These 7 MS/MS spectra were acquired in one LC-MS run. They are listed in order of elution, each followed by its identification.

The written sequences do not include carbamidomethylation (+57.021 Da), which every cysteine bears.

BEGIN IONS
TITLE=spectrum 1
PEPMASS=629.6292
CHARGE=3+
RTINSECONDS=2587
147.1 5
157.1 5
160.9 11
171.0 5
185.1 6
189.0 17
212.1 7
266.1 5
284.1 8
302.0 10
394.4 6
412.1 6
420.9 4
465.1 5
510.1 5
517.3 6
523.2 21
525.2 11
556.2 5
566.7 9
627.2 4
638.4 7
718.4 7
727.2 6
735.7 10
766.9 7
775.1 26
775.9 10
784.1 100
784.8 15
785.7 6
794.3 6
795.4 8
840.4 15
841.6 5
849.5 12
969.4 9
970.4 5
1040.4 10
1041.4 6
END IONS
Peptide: TSMPNNNSAESDLIQHK at M+1
Assignment confidence: firm, 98%
Alternatives: n/a
Calculated mass: 1884.8636 Da; Bond coverage: 11 of 16
Interpreted peaks:
147.1	y1+
284.1	y2+
412.1	y3+
525.2	y4+
638.4	y5+
840.4	y7+
420.9	y7++
969.4	y8+
1040.4	y9+
735.7	y13++
784.1	y14++
523.2	y14+++
849.5	y15++
189.0	b2+
171.0	b2-H2O+
302.0	b3-H2O+
627.2	b6-H2O+
160.9	a2+
841.6	y7+ iso1
970.4	y8+ iso1
1041.4	y9+ iso1

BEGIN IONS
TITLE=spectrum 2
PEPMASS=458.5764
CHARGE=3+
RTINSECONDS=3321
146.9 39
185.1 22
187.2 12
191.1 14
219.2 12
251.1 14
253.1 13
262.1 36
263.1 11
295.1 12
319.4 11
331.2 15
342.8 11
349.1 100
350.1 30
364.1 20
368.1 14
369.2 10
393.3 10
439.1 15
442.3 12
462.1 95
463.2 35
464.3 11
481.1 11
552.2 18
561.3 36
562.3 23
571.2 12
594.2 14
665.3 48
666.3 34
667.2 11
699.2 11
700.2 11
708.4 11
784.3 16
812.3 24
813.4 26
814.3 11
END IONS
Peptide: ILHDDAFVISDK at M+1
Assignment confidence: firm, 99%
Alternatives: n/a
Calculated mass: 1371.7034 Da; Bond coverage: 8 of 11
Interpreted peaks:
146.9	y1+
262.1	y2+
349.1	y3+
462.1	y4+
561.3	y5+
708.4	y6+
364.1	b3+
594.2	b5+
665.3	b6+
812.3	b7+
350.1	y3+ iso1
463.2	y4+ iso1

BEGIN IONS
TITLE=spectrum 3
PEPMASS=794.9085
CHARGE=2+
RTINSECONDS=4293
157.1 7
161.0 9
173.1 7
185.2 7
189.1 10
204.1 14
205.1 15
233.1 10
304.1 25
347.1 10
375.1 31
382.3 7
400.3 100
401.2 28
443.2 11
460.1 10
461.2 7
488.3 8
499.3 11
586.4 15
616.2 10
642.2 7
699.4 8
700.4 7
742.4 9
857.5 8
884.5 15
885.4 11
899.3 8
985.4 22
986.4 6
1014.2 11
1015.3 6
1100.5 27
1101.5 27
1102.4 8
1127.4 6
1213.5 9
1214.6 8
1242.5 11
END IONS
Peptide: GMDAIDTGGAISVPVGK at M+1
Assignment confidence: firm, 99%
Alternatives: n/a
Calculated mass: 1586.7974 Da; Bond coverage: 10 of 16
Interpreted peaks:
204.1	y2+
400.3	y4+
499.3	y5+
586.4	y6+
699.4	y7+
884.5	y10+
1100.5	y12+
1213.5	y13+
189.1	b2+
304.1	b3+
375.1	b4+
488.3	b5+
382.3	y4-H2O+
161.0	a2+
347.1	a4+
460.1	a5+
985.4	y11+ or b11-NH3+
401.2	y4+ iso1
1214.6	y13+ iso1

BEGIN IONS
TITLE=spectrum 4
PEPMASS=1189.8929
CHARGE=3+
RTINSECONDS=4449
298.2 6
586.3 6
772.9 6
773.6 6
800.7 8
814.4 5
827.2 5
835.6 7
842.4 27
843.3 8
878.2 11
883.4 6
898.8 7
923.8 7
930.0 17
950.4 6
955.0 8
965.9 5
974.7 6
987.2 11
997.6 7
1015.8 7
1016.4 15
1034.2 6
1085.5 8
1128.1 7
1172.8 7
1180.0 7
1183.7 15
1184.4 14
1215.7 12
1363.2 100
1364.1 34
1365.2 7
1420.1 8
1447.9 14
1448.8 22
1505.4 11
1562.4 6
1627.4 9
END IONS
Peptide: WKEDLGIPVVHFDGDQADERNFSTEQYNTR at M+1
Assignment confidence: good, 90%
Alternatives: n/a
Calculated mass: 3565.6498 Da; Bond coverage: 9 of 29
Interpreted peaks:
772.9	y12++
930.0	y15++
987.2	y16++
1016.4	y17++
1215.7	y20++
1363.2	y23++
1420.1	y24++
1447.9	y25++
965.9	y25+++
1562.4	y27++
842.4	b7+
298.2	b2-NH3+
814.4	a7+
1183.7	parent-H2O+++
843.3	b7+ iso1

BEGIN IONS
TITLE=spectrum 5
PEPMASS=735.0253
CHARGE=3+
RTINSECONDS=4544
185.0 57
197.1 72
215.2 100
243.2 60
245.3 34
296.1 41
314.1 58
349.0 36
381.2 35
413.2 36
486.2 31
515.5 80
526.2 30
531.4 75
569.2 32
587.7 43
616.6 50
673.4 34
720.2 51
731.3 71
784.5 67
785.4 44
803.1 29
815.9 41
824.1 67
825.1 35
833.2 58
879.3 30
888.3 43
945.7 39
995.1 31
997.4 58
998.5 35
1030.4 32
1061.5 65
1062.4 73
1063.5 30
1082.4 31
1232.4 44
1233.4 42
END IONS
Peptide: ELAIESVDIGNPMLSM(ox)HSSR at M+1
Assignment confidence: firm, 98%
Alternatives: n/a
Calculated mass: 2201.0457 Da; Bond coverage: 12 of 19
Interpreted peaks:
349.0	y3+
486.2	y4+
720.2	y6+
833.2	y7+
1061.5	y9+
531.4	y9++
1232.4	y11+
616.6	y11++
673.4	y12++
731.3	y13++
824.1	y15++
888.3	y16++
243.2	b2+
314.1	b3+
215.2	a2+
1233.4	y11+ iso1

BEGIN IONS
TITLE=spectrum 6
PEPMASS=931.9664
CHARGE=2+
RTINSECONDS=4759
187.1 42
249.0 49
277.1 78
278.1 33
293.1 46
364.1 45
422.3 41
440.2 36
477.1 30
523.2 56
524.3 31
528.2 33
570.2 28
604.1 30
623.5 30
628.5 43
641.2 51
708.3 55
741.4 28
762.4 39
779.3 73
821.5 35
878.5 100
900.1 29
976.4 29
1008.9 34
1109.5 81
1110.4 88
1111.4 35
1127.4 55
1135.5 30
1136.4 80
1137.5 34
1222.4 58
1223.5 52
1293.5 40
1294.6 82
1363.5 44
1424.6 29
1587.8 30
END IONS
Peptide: IYYEALTNEELTFQK at M+1
Assignment confidence: firm, 99%
Alternatives: n/a
Calculated mass: 1860.9145 Da; Bond coverage: 8 of 14
Interpreted peaks:
422.3	y3+
523.2	y4+
1109.5	y9+
1222.4	y10+
1293.5	y11+
277.1	b2+
440.2	b3+
1587.8	b13+
249.0	a2+
1223.5	y10+ iso1

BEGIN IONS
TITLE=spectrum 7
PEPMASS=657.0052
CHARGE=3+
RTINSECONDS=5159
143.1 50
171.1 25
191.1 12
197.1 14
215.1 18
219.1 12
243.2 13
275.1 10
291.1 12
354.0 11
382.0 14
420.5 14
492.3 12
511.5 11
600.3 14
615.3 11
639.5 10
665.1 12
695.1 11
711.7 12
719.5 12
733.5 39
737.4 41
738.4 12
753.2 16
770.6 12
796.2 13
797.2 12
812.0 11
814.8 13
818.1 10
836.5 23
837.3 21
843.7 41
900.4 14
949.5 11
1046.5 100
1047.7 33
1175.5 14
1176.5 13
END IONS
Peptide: GILGYCEEPLVSIDFKK at M+1
Assignment confidence: good, 90%
Alternatives: n/a
Calculated mass: 1967.0074 Da; Bond coverage: 8 of 16
Interpreted peaks:
275.1	y2+
737.4	y6+
836.5	y7+
949.5	y8+
1046.5	y9+
1175.5	y10+
814.8	y13++
600.3	y15+++
171.1	b2+
143.1	a2+
738.4	y6+ iso1
1047.7	y9+ iso1
1176.5	y10+ iso1

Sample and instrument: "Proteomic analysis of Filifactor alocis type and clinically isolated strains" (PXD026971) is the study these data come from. The sample was prepared from Filifactor alocis. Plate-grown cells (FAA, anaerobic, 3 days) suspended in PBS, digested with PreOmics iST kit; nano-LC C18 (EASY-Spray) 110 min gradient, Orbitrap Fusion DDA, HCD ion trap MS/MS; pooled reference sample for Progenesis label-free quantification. Conditions of this sample: material: cells; medium: fastidious anaerobe agar; time: 3 days; extract: tryptic digest (PreOmics iST). Digestion of the proteins employed trypsin. The mass spectrometer used was Orbitrap Fusion, with HCD as the fragmentation method. Expect fragment mass errors of up to 0.5 m/z.